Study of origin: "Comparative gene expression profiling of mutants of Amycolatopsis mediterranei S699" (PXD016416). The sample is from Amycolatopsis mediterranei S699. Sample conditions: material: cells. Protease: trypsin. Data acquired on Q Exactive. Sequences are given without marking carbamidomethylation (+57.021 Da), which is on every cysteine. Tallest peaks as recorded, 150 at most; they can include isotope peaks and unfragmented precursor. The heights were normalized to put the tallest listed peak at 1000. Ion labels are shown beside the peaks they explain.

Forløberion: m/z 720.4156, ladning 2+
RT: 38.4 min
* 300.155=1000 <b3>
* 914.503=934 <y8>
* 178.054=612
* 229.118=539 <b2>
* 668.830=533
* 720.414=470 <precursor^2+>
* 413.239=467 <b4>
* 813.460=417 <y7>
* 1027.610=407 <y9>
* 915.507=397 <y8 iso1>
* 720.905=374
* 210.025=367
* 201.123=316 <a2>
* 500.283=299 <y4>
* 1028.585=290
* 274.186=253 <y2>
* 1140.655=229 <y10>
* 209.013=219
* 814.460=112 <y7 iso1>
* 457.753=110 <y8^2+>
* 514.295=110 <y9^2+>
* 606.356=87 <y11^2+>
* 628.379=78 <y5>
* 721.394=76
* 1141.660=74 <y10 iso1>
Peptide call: DLALITGQKPEVR (confidence 99%)
Mods: none
Elemental formula: C63H110N18O20
Monoisotopic mass: 1438.8144 Da
Precursor error: +1.6 ppm
Matched intensity: 72%
Organism: Amycolatopsis mediterranei
Neutral mass: 1438.817 Da
Order taken from the database: D1-L2, G7-Q8, P10-E11, V12-R13